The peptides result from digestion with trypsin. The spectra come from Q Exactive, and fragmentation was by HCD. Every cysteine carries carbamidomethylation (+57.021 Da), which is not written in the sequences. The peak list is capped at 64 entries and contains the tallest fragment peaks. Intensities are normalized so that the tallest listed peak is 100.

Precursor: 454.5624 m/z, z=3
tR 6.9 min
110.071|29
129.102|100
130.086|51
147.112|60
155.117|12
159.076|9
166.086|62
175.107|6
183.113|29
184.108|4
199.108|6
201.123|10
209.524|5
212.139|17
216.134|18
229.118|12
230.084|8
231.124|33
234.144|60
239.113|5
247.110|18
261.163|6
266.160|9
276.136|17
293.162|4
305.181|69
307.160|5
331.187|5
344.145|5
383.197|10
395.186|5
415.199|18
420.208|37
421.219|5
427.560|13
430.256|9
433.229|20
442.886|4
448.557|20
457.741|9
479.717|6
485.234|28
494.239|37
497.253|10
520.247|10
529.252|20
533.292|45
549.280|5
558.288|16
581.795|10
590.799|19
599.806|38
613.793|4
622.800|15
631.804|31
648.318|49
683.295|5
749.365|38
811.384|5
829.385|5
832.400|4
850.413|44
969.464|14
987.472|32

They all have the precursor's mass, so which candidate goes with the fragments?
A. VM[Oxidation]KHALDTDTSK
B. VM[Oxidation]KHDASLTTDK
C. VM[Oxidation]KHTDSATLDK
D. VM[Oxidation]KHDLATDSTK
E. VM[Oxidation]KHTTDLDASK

Option: E; peptide: VM[Oxidation]KHTTDLDASK.

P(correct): 99%
Annotation: 110.071: imm. H, 129.102: y1-18, 130.086: y1-17, 147.112: y1, 159.076: int AS, 183.113: b2-64, 201.123: int DL-28, 216.134: y2-18, 229.118: int DL, 234.144: y2, 239.113: int HT, 247.110: b2, 266.160: int KH, 276.136: int M[Oxidation]K, 305.181: y3, 307.160: b5^2+, 344.145: int DLD, 415.199: b7^2+, 420.208: y4, 433.229: p-64^3+, 448.557: p-18^3+, 485.234: y9-18^2+, 494.239: y9^2+, 520.247: b9-18^2+, 529.252: b9^2+, 533.292: y5, 549.280: y10-18^2+, 558.288: y10^2+, 599.806: y11-64^2+, 622.800: y11-18^2+, 631.804: y11^2+, 648.318: y6, 749.365: y7, 829.385: b7, 832.400: y8-18, 850.413: y8, 969.464: y9-18, 987.472: y9